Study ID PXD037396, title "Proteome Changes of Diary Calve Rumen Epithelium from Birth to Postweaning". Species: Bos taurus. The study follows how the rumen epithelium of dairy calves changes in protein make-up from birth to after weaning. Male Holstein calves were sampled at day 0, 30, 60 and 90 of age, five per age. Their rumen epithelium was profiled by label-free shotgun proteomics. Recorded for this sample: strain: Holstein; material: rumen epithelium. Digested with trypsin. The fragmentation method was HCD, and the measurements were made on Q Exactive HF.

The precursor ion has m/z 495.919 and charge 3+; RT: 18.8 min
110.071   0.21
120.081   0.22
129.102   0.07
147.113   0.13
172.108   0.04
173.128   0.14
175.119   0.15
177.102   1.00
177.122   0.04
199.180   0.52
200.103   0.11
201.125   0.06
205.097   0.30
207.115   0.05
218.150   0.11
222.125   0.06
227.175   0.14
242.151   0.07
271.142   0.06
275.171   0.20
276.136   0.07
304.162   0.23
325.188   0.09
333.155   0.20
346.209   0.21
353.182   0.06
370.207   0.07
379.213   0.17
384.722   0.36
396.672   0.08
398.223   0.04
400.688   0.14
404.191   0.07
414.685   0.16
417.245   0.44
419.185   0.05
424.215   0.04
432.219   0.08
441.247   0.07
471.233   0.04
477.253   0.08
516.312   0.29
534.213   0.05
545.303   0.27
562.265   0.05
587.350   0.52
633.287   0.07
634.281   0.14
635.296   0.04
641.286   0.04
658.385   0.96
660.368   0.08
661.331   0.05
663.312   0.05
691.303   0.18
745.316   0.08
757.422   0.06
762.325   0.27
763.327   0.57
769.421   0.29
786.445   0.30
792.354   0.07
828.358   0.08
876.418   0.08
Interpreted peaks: {"y1": 175.119, "y2": 304.162, "y3": 432.219, "y4": 545.303, "y5": 658.385, "y6 2+": 398.223, "b4": 562.265, "b5": 691.303, "b6": 828.358, "b6 2+": 414.685, "b7 2+": 471.233, "y10-NH3 2+": 661.331, "a5": 663.312, "Imm-H": 110.071, "Imm-F": 120.081}
Possible sequences:
#1 FREEEHLLQER, secure
Mods: none; Monoisotopic mass: 1484.7372 Da; Intensity explained: 25%; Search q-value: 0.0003; Measured neutral mass: 1484.735 Da
Looks chimeric with: GFQAAVAAGAK [z=2] - y1 147.113, b2 205.097, y2 218.150, y3 275.171, b3 333.155, y4 346.209, b4 404.191, y5 417.245, y6 516.312, y7 587.350, y9 786.445